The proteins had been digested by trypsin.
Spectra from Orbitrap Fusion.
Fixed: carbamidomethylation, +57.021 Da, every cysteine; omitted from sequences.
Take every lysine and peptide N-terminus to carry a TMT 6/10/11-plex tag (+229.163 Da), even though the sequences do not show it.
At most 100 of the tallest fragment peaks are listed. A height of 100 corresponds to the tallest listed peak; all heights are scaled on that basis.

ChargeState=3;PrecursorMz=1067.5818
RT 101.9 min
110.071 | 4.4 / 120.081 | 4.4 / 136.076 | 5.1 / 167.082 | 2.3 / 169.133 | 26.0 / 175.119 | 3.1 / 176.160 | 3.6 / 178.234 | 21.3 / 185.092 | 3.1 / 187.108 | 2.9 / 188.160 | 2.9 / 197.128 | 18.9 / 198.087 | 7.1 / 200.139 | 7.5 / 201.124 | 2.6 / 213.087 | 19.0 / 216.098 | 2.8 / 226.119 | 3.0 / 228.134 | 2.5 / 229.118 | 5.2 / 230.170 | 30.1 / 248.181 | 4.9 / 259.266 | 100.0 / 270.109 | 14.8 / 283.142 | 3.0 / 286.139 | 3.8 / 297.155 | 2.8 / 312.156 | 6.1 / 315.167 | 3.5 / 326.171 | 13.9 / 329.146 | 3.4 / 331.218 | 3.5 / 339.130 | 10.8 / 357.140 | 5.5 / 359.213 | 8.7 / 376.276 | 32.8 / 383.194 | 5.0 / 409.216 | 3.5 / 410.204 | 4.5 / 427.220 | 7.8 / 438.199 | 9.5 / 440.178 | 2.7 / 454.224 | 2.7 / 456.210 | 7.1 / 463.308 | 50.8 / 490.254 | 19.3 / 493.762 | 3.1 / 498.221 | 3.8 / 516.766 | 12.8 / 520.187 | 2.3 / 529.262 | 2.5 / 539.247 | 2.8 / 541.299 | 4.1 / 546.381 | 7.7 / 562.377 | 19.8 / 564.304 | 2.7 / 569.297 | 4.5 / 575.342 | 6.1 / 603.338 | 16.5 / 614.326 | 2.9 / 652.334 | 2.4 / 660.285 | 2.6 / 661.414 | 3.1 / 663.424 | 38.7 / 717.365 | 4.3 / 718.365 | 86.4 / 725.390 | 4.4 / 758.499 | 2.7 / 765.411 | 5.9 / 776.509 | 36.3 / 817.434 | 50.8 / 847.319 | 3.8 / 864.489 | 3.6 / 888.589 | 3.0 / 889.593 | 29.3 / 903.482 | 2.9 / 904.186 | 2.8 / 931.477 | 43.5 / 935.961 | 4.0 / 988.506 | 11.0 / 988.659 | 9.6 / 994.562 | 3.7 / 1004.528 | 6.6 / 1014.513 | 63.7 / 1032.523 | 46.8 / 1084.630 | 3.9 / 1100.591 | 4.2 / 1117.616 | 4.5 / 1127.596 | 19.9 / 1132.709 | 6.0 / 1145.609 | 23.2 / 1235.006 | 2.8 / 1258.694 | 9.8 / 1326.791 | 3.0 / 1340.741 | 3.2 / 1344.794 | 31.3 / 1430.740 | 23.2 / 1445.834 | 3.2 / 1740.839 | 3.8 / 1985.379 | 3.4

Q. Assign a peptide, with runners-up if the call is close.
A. EMIDVNTIIGDPVETPDGSVILTVSK, 0.99

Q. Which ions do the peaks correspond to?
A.
internal PV-CO 169.133
internal DP-CO 185.092
internal SV 187.108
internal PV 197.128
internal NT-H2O 198.087
internal TV 201.124
internal DP 213.087
internal NT 216.098
internal ID 229.118
tag ion 230.170
internal GDP 270.109
internal IGD 286.139
internal VNT-H2O 297.155
internal DPV 312.156
internal VNT 315.167
internal PVE 326.171
internal DVN 329.146
a1 331.218
internal PDGS 357.140
b1 359.213
y1 376.276
internal IGDP 383.194
internal PVET 427.220
internal PDGSV 456.210
y2 463.308
b2 490.254
y3 562.377
internal PDGSVI 569.297
a3 575.342
b3 603.338
y4 663.424
b4 718.365
y5-H2O 758.499
y5 776.509
b5 817.434
y6 889.593
a6 903.482
b6 931.477
y7 988.659
a7 1004.528
b7-H2O 1014.513
b7 1032.523
a8 1117.616
b8-H2O 1127.596
y9 1132.709
b8 1145.609
b9 1258.694
y11-H2O 1326.791
y11 1344.794
b11 1430.740
y12 1445.834